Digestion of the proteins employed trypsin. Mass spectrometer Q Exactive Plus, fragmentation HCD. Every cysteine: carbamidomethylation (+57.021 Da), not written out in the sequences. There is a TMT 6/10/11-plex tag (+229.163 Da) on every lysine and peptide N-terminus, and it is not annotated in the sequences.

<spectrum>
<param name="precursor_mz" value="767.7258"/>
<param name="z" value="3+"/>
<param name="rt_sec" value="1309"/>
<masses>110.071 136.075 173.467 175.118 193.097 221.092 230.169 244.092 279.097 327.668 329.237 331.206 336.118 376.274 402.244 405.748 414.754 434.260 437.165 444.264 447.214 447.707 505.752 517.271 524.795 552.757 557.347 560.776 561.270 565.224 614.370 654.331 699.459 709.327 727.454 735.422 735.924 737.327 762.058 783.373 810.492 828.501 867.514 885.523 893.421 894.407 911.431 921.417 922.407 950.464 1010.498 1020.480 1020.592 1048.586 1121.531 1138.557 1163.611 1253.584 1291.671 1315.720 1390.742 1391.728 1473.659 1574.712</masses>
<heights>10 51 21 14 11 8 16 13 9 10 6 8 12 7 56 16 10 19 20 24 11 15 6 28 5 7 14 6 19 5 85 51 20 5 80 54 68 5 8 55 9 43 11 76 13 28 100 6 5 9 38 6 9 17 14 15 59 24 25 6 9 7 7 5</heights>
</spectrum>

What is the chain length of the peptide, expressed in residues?
Number of residues: 19.

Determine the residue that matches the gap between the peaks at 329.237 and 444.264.
The spacing of 115.027 matches aspartate (D), whose residue mass is 115.027.

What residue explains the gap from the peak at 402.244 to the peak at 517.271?
Here the gap is 115.027, a match for aspartate (D) with its residue mass of 115.027.

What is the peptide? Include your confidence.
VDLGITGYDQVQEHDAGVR
Conf.: 0.99

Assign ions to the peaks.
| m/z | ion |
|---|---|
| 911.431 | y8 |
| 614.370 | b4 |
| 727.454 | b5 |
| 885.523 | b7 |
| 1163.611 | b9 |
| 402.244 | y4 |
| 783.373 | y7 |
| 136.075 | immonium Y |
| 654.331 | y6 |
| 828.501 | b6 |
| 1010.498 | y9 |
| 894.407 | y8-NH3 |
| 517.271 | y5 |
| 1291.671 | b10 |
| 1253.584 | y11 |
| 444.264 | b2 |
| 437.165 | int TGYD |
| 699.459 | a5 |
| 561.270 | y10-NH3 2+ |
| 1048.586 | b8 |
| 230.169 | tag ion |
| 1138.557 | y10 |
| 447.707 | y8-NH3 2+ |
| 557.347 | b3 |
| 1121.531 | y10-NH3 |
| 175.118 | y1 |
| 244.092 | int DQ |
| 893.421 | y8-H2O |
| 336.118 | int GYD |
| 447.214 | y8-H2O 2+ |
| 867.514 | b7-H2O |
| 193.097 | int GY-CO |
| 110.071 | immonium H |
| 327.668 | y6 2+ |
| 810.492 | b6-H2O |
| 1020.592 | a8 |
| 279.097 | int YD |
| 1390.742 | b11 |
| 950.464 | b15 2+ |
| 331.206 | y3 |
| 221.092 | int GY |
| 1473.659 | y13 |
| 329.237 | b1 |
| 560.776 | y10-H2O 2+ |
| 505.752 | y9 2+ |
| 1574.712 | y14 |

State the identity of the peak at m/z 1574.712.
The signal at m/z 1574.712 corresponds to y14, namely the last 14 residues (TGYDQVQEHDAGVR), charge 1+.

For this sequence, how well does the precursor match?
m/z calculated: 767.7273. Resulting error: -1.9 ppm.

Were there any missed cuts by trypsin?
None were missed.

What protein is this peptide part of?
ATP phosphoribosyltransferase (CTHT_0059680, G0SET9, Chaetomium thermophilum), residues 75 to 93.